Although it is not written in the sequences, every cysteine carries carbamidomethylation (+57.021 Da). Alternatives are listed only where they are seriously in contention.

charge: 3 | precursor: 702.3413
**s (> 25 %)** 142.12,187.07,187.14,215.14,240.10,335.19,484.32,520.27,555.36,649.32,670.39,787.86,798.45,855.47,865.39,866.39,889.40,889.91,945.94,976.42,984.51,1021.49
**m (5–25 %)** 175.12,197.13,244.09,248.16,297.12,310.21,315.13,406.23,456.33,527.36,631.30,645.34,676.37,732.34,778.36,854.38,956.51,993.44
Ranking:
* RITIADQGEQQSEENASTK, probability 0.99
Modified residues: none | Formula: C84H141N27O36 | Calculated mass: 2104.0033 Da | Intensity explained: 71% | Backbone bonds with an ion: 14 of 18 | Protein match: DNA-directed RNA polymerase II subunit GRINL1A (POLR2M, P0CAP2) | Order taken from the database: R1-I4, T18-K19
Peak labels: int AD at 187.07 | int IT-CO at 187.14 | int IT-H2O at 197.13 | int IT at 215.14 | int DQ at 244.09 | y2 at 248.16 | int ADQ at 315.13 | y3 at 335.19 | y4 at 406.23 | a4 at 456.33 | b4 at 484.32 | y5 at 520.27 | a5 at 527.36 | b5 at 555.36 | y6-H2O at 631.30 | y6 at 649.32 | b6 at 670.39 | y7 at 778.36 | b7 at 798.45 | b8 at 855.47 | y8 at 865.39 | a9 at 956.51 | y9-NH3 at 976.42 | b9 at 984.51 | y9 at 993.44

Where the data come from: The sample material stems from Homo sapiens. Fragmentation used: HCD.